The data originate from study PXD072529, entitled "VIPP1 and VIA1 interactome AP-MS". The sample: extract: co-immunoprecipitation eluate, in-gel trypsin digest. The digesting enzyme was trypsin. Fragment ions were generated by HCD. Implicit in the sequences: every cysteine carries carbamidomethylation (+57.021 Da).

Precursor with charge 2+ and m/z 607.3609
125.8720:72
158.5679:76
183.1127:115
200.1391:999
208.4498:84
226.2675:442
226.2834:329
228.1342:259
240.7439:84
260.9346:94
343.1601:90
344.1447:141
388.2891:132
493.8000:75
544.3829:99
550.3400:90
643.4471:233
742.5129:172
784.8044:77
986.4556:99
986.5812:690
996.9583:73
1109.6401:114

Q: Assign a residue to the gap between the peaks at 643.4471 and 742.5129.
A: The spacing comes out at 99.0658. That corresponds to valine (V), residue mass 99.0684.

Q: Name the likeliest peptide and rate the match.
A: NIDEVVGVLKK
Confidence: 99%

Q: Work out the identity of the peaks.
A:
- 200.1391: a2
- 986.5812: y9
- 228.1342: b2
- 643.4471: y6
- 742.5129: y7
- 344.1447: internal DEV
- 388.2891: y3
- 544.3829: y5
- 343.1601: b3
- 550.3400: y10++
- 493.8000: y9++